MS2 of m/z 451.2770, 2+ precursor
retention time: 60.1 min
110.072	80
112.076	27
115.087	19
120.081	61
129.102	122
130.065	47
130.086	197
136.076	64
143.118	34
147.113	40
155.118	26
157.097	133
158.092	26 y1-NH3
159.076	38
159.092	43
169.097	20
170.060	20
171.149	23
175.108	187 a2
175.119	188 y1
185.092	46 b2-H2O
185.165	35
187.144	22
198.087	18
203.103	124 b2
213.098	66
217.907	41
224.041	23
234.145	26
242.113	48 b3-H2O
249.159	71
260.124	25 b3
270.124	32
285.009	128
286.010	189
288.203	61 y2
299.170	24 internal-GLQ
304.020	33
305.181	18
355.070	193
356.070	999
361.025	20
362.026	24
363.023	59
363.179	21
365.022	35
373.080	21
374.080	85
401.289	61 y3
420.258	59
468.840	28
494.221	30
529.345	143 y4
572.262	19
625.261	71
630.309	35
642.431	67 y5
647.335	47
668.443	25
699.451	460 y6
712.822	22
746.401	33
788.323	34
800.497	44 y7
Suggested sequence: TTGLQLLR [high]
Modifications: none
Calculated mass: 900.5393 Da
Precursor error: +0.2 ppm
Intensity explained: 30%
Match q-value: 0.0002
From protein: Nuclear matrix protein (A0A0F7SU71)
Taxon: Phaffia rhodozyma
Neutral mass: 900.539 Da
Residues whose order the peaks leave open: none
Apparently also in the isolation window: LYMMMGR, charge 2, m/z 451.21; its peaks: y3 363.179, y4 494.221, y5 625.261, y6 788.323

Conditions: Origin (species): Phaffia rhodozyma. Experimental condition: strain: CBS 6938; genotype: wild type; material: cells; time: 12 h culture; extract: K-ε-GG ubiquitin remnant peptide enrichment. Peptides were generated by digestion with trypsin. The spectra come from Q Exactive HF-X, and fragmentation was by HCD.